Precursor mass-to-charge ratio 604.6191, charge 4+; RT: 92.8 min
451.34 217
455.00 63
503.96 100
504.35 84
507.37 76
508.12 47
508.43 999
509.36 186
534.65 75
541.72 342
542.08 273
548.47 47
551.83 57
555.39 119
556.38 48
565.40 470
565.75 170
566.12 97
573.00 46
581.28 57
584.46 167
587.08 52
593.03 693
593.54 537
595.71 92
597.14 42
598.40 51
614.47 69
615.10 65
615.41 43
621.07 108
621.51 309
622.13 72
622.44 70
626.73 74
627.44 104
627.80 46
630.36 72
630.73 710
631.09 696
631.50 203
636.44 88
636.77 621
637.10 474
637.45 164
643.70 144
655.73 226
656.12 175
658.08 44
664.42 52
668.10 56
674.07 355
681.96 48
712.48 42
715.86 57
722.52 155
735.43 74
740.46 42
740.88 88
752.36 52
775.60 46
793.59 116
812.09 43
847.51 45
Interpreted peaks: y2 508.43; b11+++ 636.77; b9+++ 565.40; b8+++ 541.72; y3 621.51; y1 451.34; y2 M+1 509.36; y4 722.52; b2 555.39; y5 793.59; b2 M+1 556.38; b6++ 681.96; b9++ 847.51
Ranking:
1. (tmtpro)-LHPYK(tmtpro)DFIATLGK(tmtpro) - very high, 99%
Modifications: a TMTpro tag on the N-terminus, a TMTpro tag on K5 and a TMTpro tag on K13; Chemical formula: C96[13C]21H186N20[15N]6O27; Monoisotopic mass: 2414.4507 Da; Precursor error: -1.4 ppm; Share of listed intensity explained: 33%; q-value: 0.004; Measured neutral mass: 2414.447 Da; Residues the ladder does not order: L1-H2, P3-D6, F7-I8

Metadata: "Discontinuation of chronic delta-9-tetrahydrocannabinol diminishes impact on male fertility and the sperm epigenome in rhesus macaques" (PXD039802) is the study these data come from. The sample under study is from Macaca mulatta. Experimental condition: run type: fraction series; material: seminal fluid; mixed conditions: pre-THC, moderate THC, heavy THC and post-discontinuation samples plus pooled reference. Protease used: trypsin. The mass spectrometer was Orbitrap Fusion. MS2 resolution: low (0.5 m/z tolerance).